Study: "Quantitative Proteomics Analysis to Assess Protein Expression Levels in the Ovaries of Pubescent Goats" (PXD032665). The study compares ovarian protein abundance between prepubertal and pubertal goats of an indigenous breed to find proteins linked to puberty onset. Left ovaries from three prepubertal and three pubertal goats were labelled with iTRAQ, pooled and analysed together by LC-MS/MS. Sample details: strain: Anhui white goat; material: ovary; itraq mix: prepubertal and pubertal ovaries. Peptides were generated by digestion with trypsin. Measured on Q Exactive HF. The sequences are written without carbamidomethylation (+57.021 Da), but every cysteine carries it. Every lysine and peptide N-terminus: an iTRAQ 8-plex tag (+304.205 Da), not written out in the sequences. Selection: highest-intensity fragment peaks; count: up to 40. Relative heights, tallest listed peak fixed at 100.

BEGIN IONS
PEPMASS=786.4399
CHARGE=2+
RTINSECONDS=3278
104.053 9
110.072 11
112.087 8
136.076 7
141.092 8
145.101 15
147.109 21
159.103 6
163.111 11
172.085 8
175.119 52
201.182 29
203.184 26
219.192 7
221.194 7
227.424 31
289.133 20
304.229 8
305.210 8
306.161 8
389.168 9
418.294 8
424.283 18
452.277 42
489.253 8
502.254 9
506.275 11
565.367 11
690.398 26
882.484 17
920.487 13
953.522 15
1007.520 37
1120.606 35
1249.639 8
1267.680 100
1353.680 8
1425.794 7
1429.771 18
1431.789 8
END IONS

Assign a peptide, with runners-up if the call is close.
{"FLSTEAISIMR": "99%"}

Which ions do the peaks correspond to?
104.05 = imm M, 112.09 = imm R-NH3, 175.12 = y1+, 289.13 = y2-NH3+, 306.16 = y2+, 389.17 = internal STEA, 424.28 = a1+, 452.28 = b1+, 489.25 = y4-NH3+, 506.28 = y4+, 565.37 = b2+, 690.40 = y6+, 882.48 = b5+, 920.49 = y8+, 953.52 = b6+, 1007.52 = y9+, 1120.61 = y10+